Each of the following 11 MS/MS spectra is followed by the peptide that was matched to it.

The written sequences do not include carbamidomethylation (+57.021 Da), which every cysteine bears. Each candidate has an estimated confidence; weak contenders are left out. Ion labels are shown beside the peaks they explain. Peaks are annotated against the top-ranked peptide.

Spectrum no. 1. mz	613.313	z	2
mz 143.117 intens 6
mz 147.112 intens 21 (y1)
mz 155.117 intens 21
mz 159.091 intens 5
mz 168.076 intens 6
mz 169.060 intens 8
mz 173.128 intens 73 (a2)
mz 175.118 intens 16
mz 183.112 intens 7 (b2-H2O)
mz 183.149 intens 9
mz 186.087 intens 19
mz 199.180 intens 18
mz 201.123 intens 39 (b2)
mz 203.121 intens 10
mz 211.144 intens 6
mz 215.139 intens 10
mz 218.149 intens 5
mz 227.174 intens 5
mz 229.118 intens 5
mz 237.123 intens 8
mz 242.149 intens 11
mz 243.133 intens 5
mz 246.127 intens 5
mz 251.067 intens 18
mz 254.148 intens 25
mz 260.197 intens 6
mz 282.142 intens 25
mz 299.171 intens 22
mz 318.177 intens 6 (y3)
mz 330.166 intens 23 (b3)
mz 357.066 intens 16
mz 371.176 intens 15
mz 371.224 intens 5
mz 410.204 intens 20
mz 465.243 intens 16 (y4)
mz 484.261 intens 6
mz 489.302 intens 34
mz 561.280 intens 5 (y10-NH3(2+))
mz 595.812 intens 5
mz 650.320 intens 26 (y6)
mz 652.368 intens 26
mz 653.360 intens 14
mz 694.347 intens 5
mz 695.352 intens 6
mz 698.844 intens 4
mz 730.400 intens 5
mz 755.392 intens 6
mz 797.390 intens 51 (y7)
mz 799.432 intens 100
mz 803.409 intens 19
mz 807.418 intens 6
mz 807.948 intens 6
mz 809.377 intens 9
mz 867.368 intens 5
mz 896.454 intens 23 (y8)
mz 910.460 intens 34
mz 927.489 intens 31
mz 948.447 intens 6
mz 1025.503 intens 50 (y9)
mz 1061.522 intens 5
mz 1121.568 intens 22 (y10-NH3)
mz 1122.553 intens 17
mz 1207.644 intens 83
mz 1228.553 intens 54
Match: SIEVFGQFNGK
Chance of being right: 0.99
Competing matches: none
Modified residues: none
Protein's organism: Homo sapiens
Residues whose order the peaks leave open: S1-I2, G6-Q7, N9-G10

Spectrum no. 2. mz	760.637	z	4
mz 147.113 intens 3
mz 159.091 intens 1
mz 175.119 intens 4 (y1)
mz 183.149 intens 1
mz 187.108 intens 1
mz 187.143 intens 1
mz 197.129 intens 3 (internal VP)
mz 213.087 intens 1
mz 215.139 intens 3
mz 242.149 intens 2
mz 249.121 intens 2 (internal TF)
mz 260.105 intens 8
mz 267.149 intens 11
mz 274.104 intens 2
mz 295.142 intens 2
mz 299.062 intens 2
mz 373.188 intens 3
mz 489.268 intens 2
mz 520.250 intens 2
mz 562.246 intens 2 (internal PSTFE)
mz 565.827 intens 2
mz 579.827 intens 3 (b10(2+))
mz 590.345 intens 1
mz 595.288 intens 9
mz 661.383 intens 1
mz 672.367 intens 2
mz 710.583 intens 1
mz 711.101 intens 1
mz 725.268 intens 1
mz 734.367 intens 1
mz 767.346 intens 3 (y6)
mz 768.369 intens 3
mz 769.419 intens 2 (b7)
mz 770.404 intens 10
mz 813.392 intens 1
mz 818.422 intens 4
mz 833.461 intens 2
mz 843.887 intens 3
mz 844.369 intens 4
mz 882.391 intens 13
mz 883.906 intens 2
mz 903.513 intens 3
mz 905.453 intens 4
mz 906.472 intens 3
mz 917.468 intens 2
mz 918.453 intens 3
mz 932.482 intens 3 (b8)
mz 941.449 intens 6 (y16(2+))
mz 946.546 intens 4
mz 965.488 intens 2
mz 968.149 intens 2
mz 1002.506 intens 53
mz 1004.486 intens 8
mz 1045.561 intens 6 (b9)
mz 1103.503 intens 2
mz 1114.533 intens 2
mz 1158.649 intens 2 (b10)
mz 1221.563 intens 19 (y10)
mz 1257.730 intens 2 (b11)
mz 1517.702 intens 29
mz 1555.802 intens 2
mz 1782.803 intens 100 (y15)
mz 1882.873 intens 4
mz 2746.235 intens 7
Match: FKLPPGEYILVPSTFEPNKDGDFCIR
Chance of being right: 0.90
Competing matches: none
Modified residues: only the fixed ones
Protein's organism: Homo sapiens
Residues whose order the peaks leave open: F1-E7, P12-E16, P17-D20, G21-I25

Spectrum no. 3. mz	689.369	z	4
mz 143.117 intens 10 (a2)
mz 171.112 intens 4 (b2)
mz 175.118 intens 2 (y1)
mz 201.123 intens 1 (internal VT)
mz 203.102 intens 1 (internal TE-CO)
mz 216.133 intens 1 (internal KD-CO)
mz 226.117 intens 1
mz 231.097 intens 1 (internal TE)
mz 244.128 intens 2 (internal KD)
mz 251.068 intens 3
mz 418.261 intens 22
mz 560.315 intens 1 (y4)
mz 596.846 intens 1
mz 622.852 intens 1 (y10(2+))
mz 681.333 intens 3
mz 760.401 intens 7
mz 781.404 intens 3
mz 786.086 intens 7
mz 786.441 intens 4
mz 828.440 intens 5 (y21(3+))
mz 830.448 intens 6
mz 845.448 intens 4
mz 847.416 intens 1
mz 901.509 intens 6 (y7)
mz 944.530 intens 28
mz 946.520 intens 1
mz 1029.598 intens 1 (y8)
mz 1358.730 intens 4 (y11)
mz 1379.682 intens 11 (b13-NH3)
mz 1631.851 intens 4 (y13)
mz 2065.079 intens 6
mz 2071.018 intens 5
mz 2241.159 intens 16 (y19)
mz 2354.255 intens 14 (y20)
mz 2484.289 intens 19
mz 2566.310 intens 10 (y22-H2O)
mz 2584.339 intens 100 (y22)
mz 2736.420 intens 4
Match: AVTELGRPVAESWNSQKDLLEQKR
Chance of being right: 0.90
Competing matches: none
Modified residues: none
Protein's organism: Homo sapiens
Residues whose order the peaks leave open: A1-V2, G6-E11, S12-W13, S15-Q16, D18-L20, E21-K23

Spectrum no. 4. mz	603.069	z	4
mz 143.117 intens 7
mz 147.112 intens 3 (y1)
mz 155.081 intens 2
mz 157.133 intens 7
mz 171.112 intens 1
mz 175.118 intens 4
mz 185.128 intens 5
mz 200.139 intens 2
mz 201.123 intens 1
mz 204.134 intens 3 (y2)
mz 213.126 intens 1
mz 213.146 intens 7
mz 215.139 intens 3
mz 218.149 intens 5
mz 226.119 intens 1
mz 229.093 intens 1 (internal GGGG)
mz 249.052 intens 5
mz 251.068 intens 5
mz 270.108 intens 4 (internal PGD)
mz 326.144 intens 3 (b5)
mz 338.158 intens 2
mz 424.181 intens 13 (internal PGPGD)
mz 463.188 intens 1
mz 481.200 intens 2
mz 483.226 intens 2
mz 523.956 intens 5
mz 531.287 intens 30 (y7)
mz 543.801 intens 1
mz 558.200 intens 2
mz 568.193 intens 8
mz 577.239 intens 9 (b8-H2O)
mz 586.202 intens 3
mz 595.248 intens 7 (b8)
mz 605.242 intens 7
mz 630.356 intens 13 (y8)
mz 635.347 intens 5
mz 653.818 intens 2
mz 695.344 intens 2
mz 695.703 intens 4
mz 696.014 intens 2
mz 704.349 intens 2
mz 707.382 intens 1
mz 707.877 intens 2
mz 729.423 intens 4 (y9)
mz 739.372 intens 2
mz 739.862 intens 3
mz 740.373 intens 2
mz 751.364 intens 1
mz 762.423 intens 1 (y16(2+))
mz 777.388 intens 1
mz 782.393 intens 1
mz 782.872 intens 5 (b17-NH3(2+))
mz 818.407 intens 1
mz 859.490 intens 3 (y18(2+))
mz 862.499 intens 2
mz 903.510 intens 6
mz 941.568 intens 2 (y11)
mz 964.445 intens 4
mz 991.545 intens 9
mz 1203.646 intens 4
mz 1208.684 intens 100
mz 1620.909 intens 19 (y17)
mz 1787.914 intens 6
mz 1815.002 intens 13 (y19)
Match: GGGPGPGDPPPSETHKLVVVGGGGVGK
Chance of being right: 0.90
Competing matches: none
Modified residues: none
Protein's organism: Homo sapiens
Residues whose order the peaks leave open: G1-G5, P6-D8, S12-K16, L17-V18, G21-V25

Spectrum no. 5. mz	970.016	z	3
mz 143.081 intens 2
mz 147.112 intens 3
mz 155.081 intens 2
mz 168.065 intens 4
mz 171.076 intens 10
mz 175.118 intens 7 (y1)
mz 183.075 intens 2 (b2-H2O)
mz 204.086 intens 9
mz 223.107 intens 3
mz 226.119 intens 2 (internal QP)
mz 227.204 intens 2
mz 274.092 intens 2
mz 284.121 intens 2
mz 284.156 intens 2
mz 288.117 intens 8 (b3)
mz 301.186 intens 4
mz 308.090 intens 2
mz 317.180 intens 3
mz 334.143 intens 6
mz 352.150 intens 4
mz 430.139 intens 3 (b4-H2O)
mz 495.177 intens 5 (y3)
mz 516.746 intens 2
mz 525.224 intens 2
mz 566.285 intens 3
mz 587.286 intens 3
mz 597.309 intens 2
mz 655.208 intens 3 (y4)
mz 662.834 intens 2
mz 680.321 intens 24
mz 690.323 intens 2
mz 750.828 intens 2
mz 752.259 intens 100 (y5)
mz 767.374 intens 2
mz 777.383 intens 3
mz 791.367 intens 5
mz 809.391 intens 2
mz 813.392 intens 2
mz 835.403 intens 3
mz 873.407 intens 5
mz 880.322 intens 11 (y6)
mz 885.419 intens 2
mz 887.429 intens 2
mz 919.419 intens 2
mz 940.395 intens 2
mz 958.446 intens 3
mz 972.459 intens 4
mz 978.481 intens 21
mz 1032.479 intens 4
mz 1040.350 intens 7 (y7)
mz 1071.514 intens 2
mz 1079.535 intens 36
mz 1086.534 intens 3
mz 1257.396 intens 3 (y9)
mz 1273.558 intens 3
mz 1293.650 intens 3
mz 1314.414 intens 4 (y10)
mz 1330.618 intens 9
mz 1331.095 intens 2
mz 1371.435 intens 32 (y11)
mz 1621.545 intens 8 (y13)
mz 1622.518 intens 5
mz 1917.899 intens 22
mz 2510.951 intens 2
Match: (ac)-TGSCCGSTFSSLSYGGGCCQPCCCR
Chance of being right: 0.90
Competing matches: none
Modified residues: acetylation on the N-terminus
Residues whose order the peaks leave open: T1-S3, C4-L12, S13-Y14, G17-C18

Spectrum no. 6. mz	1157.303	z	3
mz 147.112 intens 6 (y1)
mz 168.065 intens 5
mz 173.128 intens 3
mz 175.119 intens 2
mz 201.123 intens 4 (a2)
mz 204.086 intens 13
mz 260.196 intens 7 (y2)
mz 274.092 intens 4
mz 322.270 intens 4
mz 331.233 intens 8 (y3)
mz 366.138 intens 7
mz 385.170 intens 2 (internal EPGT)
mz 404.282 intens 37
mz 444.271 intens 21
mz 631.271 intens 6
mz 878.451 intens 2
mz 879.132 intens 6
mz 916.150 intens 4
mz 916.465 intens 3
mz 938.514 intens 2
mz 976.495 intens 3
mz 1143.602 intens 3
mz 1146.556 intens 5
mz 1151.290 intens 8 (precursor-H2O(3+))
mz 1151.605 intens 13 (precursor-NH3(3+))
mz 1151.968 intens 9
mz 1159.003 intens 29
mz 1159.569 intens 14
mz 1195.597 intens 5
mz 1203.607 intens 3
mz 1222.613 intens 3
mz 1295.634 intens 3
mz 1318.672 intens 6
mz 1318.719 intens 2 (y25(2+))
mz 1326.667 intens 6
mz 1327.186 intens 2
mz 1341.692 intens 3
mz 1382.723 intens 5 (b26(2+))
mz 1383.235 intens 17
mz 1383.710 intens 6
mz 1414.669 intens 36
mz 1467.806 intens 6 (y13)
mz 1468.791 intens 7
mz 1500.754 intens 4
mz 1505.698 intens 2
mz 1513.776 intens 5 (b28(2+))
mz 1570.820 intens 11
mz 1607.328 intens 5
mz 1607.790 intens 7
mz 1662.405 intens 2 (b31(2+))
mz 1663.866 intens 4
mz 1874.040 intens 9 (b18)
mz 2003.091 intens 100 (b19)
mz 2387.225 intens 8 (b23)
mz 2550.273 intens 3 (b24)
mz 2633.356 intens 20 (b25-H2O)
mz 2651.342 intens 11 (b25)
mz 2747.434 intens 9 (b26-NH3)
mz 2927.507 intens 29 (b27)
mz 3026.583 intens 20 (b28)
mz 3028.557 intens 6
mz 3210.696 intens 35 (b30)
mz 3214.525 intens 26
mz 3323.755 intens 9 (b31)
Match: EVVPRPRPGVTEATITGLEPGTEYTIYVIALK
Chance of being right: 0.90
Competing matches: none
Modified residues: none
Protein's organism: Homo sapiens
Residues whose order the peaks leave open: E1-R7, P8-L18, P20-E23

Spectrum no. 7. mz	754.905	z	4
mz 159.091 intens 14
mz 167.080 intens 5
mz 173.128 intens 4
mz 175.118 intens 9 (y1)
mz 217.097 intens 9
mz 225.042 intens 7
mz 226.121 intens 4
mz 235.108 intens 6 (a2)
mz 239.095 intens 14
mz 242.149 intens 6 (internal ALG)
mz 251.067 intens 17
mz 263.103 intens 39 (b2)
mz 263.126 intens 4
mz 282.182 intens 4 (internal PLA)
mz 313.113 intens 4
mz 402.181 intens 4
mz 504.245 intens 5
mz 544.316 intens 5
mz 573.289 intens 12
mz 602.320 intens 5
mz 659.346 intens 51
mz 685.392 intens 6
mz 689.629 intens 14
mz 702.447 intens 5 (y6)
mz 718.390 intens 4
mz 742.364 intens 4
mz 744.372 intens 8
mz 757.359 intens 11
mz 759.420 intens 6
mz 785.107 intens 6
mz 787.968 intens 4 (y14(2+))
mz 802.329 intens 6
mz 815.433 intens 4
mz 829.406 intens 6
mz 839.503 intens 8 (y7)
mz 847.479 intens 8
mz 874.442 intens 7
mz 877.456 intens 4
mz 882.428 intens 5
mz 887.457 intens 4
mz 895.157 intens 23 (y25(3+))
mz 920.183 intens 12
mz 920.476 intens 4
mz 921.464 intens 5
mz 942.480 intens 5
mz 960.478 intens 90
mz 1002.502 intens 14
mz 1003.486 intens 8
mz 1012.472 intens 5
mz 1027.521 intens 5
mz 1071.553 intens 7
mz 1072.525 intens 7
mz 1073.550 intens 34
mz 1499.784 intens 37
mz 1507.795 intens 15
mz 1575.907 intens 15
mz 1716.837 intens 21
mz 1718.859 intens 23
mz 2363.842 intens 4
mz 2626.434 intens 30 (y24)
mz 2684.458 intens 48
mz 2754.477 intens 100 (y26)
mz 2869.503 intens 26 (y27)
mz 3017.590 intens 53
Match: FDAGSGMATIRHPTPLALGHFHTVTLLR
Chance of being right: 0.90
Competing matches: none
Modified residues: none
Protein's organism: Homo sapiens
Residues whose order the peaks leave open: S5-T14, P15-F21, T23-L27

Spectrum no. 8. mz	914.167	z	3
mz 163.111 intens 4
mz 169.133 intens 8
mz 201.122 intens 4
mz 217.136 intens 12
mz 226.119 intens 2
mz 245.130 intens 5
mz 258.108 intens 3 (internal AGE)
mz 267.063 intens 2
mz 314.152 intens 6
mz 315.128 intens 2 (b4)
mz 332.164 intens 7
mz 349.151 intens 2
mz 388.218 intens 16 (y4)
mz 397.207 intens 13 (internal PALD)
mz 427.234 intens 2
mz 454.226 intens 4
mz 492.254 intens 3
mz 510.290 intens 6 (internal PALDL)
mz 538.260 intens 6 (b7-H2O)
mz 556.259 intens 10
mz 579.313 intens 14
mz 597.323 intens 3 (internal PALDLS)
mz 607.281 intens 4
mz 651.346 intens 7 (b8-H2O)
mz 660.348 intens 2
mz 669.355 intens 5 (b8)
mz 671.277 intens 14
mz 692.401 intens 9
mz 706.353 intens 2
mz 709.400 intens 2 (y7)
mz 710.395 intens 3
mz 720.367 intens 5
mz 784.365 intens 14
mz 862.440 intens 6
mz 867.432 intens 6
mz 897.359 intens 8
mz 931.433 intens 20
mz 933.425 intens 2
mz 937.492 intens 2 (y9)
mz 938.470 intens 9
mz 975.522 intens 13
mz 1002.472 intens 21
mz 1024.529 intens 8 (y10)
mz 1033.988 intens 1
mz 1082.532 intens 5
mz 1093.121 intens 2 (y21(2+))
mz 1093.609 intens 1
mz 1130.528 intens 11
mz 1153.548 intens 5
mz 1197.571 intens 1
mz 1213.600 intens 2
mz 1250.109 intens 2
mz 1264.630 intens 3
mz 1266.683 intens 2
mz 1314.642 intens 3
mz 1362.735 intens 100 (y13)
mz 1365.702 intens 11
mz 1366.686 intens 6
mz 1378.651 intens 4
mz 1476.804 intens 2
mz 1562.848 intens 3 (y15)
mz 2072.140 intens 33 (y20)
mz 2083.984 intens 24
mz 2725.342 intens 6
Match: GAGEAGLLPALDLSIPQLSLDAHLPSGK
Chance of being right: 0.90
Competing matches: none
Modified residues: none
Protein's organism: Homo sapiens
Residues whose order the peaks leave open: G1-E4, A5-L7, P9-L13, S14-I15, P16-L18, L20-D21, A22-L24, P25-K28

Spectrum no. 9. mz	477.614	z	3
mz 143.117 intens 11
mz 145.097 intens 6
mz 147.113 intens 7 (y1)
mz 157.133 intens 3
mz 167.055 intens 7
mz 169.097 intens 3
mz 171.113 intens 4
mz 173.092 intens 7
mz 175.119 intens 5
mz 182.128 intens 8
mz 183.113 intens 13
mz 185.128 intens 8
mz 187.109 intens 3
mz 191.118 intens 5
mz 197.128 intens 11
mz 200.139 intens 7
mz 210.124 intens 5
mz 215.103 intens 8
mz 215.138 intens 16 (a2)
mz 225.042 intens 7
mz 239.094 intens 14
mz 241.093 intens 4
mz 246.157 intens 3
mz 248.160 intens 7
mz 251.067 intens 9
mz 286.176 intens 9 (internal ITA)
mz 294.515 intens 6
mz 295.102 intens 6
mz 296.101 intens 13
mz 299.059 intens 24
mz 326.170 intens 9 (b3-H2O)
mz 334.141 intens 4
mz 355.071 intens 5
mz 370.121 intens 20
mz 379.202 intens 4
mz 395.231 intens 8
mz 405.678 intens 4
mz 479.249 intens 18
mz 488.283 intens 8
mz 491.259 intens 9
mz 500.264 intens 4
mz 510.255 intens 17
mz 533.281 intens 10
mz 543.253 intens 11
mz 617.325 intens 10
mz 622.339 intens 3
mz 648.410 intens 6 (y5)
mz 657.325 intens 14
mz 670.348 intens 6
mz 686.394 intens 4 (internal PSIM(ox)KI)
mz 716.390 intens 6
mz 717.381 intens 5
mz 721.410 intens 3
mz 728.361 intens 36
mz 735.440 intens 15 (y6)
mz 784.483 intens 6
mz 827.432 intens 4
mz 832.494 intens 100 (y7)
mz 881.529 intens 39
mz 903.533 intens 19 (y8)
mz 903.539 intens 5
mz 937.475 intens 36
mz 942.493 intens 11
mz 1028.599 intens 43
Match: EITALAPSIM(ox)KIK
Chance of being right: 0.90
Competing matches: none
Modified residues: oxidation on M10
Protein's organism: Homo sapiens
Residues whose order the peaks leave open: E1-L5, I9-I12

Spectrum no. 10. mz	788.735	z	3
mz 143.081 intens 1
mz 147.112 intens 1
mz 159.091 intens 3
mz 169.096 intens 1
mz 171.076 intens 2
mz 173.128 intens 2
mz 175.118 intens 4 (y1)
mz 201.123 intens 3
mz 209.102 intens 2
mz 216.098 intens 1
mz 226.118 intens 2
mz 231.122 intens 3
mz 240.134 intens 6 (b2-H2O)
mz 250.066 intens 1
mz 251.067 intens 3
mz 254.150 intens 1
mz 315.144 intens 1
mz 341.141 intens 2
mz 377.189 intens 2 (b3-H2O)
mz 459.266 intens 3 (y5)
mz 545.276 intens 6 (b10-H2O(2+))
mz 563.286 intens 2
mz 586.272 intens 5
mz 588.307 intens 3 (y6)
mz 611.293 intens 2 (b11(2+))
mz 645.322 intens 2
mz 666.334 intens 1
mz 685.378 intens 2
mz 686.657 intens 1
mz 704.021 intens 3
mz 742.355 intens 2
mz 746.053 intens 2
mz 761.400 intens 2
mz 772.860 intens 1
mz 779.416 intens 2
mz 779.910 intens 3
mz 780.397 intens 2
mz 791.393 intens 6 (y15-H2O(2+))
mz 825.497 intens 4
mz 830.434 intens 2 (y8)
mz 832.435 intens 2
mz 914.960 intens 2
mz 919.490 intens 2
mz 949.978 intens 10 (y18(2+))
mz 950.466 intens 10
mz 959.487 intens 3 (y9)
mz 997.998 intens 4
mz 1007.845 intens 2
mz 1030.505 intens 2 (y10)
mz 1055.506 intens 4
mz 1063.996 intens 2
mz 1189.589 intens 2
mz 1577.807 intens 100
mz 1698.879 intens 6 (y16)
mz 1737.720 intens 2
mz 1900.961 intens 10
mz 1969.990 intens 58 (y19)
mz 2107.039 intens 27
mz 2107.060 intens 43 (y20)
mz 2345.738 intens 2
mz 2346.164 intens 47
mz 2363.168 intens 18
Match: EKHAAEVARDNLAEELEGVAGR
Chance of being right: 0.99
Competing matches: none
Modified residues: none
Protein's organism: Homo sapiens
Residues whose order the peaks leave open: E1-K2, A5-E6, V7-N11, E15-L16, G18-G21

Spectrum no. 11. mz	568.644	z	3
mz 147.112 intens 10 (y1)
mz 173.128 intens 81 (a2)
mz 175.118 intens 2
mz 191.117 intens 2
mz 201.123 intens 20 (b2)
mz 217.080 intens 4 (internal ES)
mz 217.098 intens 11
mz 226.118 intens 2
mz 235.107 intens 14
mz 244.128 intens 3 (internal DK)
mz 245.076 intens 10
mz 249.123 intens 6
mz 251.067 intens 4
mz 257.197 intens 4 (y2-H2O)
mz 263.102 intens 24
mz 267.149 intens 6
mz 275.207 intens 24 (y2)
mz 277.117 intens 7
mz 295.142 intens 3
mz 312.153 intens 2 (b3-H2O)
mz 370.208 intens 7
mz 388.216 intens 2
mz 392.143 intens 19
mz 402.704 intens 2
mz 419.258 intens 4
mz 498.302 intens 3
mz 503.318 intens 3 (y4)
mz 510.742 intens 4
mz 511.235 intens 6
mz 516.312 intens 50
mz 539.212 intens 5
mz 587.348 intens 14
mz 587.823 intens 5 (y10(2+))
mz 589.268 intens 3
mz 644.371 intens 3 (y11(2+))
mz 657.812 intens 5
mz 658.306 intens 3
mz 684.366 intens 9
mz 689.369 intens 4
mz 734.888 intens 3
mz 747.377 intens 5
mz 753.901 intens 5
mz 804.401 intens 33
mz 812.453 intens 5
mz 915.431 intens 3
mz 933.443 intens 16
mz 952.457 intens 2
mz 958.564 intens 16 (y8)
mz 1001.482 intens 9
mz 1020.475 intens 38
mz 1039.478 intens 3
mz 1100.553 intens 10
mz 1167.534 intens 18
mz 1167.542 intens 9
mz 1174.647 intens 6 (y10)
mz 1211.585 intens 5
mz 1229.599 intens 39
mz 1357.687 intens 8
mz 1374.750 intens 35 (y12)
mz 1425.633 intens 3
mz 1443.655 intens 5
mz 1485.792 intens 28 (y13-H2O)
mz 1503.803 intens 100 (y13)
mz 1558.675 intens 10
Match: TVESITDIRADIDKK
Chance of being right: 0.99
Competing matches: none
Modified residues: none
Protein's organism: Homo sapiens
Residues whose order the peaks leave open: T1-V2, T6-D7, I8-D11, I12-D13

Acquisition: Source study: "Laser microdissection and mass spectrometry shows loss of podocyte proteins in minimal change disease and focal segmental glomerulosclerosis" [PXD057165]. Taxonomy: Homo sapiens. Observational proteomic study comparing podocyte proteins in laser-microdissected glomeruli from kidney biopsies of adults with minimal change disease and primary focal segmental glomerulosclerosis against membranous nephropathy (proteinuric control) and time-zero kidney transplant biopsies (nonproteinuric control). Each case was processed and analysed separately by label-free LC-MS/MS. Digestion of the proteins employed trypsin. Mass spectrometer used: Q Exactive.